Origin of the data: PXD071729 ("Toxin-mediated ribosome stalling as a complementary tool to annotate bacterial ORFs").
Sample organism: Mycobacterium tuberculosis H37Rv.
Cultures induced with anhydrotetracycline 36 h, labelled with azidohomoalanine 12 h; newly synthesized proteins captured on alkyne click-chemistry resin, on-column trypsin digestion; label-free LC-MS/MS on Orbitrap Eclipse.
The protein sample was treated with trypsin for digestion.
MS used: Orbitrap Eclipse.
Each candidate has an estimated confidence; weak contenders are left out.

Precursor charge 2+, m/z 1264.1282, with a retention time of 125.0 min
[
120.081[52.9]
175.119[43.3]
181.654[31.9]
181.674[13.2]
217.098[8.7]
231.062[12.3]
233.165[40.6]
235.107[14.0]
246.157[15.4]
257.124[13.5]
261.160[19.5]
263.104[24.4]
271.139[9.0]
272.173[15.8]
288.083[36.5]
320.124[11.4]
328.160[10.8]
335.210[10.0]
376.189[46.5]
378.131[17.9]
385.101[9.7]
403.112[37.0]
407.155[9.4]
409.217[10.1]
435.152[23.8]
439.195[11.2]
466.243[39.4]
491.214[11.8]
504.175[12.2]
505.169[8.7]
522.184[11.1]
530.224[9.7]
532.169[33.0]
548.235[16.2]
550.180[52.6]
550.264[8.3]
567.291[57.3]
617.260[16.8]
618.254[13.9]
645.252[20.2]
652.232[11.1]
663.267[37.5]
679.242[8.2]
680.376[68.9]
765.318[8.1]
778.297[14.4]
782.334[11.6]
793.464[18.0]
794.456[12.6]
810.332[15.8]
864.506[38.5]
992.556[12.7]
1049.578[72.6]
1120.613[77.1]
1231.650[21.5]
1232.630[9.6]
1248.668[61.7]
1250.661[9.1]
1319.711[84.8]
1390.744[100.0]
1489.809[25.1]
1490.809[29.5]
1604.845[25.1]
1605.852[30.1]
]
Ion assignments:
175.119 → y1 +R
246.157 → y2 +A
409.217 → y3 +Y
466.243 → y4 +G
567.291 → y5 +T
680.376 → y6 +I
793.464 → y7 +I
864.506 → y8 +A
992.556 → y9 +Q
1049.578 → y10 +G
1120.613 → y11 +A
1248.668 → y12 +Q
1319.711 → y13 +A
1390.744 → y14 +A
1489.809 → y15 +V
1604.845 → y16 +D
261.160 → b2 +IF
376.189 → b3 +D
491.214 → b4 +D
548.235 → b5 +G
663.267 → b6 +D
810.332 → b7 +F
550.264 → y5-NH3
1231.650 → y12-NH3
530.224 → b5-H2O
645.252 → b6-H2O
233.165 → a2
782.334 → a7
231.062 → int. DD
235.107 → int. YA
257.124 → int. QAG
263.104 → int. FD
271.139 → int. AAQ
288.083 → int. DDG
320.124 → int. GDF
328.160 → int. AQAG
378.131 → int. FDD
403.112 → int. DDGD
435.152 → int. FDDG
120.081 → immonium F
1490.809 → y15 13C
1605.852 → y16 13C
Likeliest peptide: IFDDGDFLDVAAQAGQAIITGYAR
Match confidence: 99%
Monoisotopic mass: 2526.2391 Da
Precursor mass error: +1.1 ppm
Intensity explained: 80%
Bond coverage: 22 of 23
Protein's organism: Mycobacterium tuberculosis
Stretches of unproven order: I1-F2